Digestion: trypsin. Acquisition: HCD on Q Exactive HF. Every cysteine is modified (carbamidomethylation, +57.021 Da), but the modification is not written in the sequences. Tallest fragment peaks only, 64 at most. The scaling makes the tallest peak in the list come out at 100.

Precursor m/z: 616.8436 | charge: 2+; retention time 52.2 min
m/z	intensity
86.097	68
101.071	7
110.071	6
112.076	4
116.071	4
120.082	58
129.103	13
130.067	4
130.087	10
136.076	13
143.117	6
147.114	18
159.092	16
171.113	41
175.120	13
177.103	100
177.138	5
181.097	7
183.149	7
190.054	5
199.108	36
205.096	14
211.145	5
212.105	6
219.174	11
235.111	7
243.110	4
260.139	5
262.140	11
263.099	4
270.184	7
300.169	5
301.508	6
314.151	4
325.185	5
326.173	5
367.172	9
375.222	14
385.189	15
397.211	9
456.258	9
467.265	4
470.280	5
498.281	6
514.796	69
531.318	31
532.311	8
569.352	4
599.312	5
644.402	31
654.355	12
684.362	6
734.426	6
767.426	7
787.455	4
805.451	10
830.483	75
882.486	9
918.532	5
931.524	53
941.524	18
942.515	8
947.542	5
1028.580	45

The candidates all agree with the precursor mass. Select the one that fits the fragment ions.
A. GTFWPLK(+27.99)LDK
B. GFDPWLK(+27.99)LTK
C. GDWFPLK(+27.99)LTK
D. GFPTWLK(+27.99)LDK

D, sequence GFPTWLK(+27.99)LDK.

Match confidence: fairly high
Peak identities: a(2) (177.103) | y(6) (830.483) | y(8)++ (514.796) | imm(L/I) (86.097) | imm(F) (120.082) | y(7) (931.524) | y(8) (1028.580) | int. PT-CO (171.113) | int. PT (199.108) | y(4) (531.318) | y(5) (644.402) | y(1) (147.114) | imm(W) (159.092) | b(4)-H2O (385.189) | b(2) (205.096) | y(3) (375.222) | y(1)-H2O (129.103) | y(2) (262.140) | y(1)-NH3 (130.087) | int. PT-H2O (181.097) | int. LK(+27.99) (270.184) | b(6)-H2O (684.362)